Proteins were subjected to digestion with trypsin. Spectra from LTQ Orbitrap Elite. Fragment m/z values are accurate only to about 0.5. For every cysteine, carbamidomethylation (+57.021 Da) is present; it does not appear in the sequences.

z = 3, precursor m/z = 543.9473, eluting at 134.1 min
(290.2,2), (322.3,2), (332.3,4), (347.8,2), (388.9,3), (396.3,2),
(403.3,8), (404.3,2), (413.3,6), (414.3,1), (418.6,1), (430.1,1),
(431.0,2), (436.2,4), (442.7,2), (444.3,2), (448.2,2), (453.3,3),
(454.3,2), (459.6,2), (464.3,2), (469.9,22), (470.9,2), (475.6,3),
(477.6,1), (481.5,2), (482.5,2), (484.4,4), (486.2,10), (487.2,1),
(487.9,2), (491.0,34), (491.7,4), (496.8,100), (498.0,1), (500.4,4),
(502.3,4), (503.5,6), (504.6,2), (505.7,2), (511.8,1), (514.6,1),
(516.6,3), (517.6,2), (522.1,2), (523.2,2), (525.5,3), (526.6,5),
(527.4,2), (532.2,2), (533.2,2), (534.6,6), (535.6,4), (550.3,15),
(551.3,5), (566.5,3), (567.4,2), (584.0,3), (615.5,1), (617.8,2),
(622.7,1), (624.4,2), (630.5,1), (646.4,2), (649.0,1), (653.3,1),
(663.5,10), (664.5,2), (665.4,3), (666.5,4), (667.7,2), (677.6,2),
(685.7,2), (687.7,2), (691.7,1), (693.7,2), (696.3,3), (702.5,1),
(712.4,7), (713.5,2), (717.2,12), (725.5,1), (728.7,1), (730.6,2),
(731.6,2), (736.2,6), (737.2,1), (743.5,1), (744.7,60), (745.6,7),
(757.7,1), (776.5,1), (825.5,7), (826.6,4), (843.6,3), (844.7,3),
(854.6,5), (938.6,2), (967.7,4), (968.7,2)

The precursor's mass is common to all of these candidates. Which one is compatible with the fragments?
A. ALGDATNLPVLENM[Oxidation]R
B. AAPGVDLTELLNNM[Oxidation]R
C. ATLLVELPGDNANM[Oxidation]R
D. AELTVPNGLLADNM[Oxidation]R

Answer: B

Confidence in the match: very high
Fragment matches:
744.7: y13++
550.3: y4+
663.5: y5+
854.6: b9+
551.3: y4+ isotope
436.2: y3+
967.7: b10+
968.7: b10+ isotope
664.5: y5+ isotope